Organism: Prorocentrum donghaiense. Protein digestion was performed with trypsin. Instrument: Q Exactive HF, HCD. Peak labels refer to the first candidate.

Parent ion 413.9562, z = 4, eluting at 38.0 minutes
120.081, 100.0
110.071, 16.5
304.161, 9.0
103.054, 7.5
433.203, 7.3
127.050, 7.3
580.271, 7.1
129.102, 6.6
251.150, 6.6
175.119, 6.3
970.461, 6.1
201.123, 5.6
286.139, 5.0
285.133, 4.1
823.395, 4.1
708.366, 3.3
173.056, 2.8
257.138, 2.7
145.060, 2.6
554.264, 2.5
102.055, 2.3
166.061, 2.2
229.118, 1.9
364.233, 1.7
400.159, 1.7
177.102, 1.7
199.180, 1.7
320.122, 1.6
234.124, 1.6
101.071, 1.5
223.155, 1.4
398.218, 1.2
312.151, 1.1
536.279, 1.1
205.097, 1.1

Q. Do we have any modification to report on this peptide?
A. None to report.

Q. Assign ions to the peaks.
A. y1 (175.119), y2 (304.161), y4 (580.271), y5 (708.366), y6 (823.395), y7 (970.461), y8^2 (554.264), b2 (205.097), b3 (320.122), b4 (433.203), a2 (177.102), int GD-CO (145.060), int GD (173.056), int DL-CO (201.123), int LH-CO (223.155), int DL (229.118), int LH (251.150), int HF-CO (257.138), int HF (285.133), int GDL (286.139), int LLH (364.233), int LHF (398.218), int HFD (400.159), immonium E (102.055), immonium H (110.071), immonium F (120.081)

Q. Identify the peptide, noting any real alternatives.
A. FGDLLHFDKFEER
ID confidence: firm, 99%